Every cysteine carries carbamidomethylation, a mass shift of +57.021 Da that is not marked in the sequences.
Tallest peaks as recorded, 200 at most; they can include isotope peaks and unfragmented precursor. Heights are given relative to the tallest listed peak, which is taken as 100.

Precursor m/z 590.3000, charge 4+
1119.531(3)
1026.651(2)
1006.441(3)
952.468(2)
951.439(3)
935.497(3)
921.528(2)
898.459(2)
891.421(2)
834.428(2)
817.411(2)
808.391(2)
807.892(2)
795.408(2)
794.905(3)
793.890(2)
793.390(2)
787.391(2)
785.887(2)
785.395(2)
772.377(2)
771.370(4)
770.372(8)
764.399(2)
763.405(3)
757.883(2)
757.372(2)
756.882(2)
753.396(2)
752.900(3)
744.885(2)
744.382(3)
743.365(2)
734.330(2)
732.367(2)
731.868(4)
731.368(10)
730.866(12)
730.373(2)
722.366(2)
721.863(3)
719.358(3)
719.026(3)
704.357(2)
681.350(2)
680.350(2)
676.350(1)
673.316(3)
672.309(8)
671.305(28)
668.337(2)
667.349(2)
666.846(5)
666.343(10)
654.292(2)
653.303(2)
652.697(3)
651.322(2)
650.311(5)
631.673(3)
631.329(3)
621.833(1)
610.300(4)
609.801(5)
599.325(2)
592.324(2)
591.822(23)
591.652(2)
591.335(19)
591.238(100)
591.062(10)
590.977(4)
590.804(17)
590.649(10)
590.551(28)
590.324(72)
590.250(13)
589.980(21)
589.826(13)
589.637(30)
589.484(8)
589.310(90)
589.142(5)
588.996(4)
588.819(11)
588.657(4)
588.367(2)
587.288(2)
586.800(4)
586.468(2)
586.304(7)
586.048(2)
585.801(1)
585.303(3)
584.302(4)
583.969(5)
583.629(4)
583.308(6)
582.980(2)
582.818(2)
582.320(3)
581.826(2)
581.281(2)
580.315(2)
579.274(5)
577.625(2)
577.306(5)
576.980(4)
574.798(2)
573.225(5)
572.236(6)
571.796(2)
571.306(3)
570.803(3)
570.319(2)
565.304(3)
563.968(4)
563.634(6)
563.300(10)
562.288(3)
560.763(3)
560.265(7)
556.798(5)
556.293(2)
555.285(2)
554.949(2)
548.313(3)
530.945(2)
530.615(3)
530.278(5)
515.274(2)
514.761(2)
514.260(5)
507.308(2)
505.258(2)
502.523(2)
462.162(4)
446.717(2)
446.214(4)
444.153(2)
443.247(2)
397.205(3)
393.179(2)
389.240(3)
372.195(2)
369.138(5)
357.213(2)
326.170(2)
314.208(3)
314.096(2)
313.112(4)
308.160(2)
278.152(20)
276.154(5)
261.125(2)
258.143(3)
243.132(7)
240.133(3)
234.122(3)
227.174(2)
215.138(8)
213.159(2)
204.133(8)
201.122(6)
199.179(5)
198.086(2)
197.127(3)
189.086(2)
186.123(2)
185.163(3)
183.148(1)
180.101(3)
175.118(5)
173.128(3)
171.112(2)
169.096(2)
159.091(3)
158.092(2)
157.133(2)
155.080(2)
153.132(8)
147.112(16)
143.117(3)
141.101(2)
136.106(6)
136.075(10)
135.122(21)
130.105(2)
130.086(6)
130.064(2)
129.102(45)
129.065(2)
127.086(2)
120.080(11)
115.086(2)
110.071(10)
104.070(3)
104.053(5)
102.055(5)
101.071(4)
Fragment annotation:
  147.112 y1
  204.133 y2
  891.421 y8
  446.214 y8++
  1006.441 y9
  1119.531 y10
  560.265 y10++
  609.801 y11++
  666.343 y12++
  730.866 y13++
  794.905 y14++
  530.278 y14+++
  563.300 y15+++
  372.195 b3
  671.305 b6
  770.372 b7
  898.459 b8
  514.260 b9++
  570.803 b10++
  719.026 b19+++
  129.102 y1-H2O
  130.086 y1-NH3
  186.123 y2-H2O
  721.863 y13-H2O++
  653.303 b6-H2O
  505.258 b9-H2O++
  562.288 b10-NH3++
  586.048 p-NH3++++
  357.213 internal-VKE
  102.055 imm E
  130.105 y1-H2O iso1
  446.717 y8++ iso1
  514.761 b9++ iso1
  530.615 y14+++ iso1
  530.945 y14+++ iso2
  560.763 y10++ iso1
  563.634 y15+++ iso1
  563.968 y15+++ iso2
  571.306 b10++ iso1
  610.300 y11++ iso1
  666.846 y12++ iso1
  667.349 y12++ iso2
  672.309 b6 iso1
  673.316 b6 iso2
  719.358 b19+++ iso1
  722.366 y13-H2O++ iso1
  731.368 y13++ iso1
  731.868 y13++ iso2
  732.367 y13++ iso3
  771.370 b7 iso1
  772.377 b7 iso2
  795.408 y14++ iso1
Call: NRTPSDVKELVLDNSRSNEGK (prob. 0.99)
Mods: none
Formula: C96H164N32O37
Bonds covered: 11 of 20
Protein match: Acidic leucine-rich nuclear phosphoprotein 32 family member A (ANP32A, P39687)
Protein positions: 13-33
Taxon: Homo sapiens
Observed mass: 2357.171 Da

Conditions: organism=Homo sapiens. Digested with trypsin. Peptides were fragmented with HCD.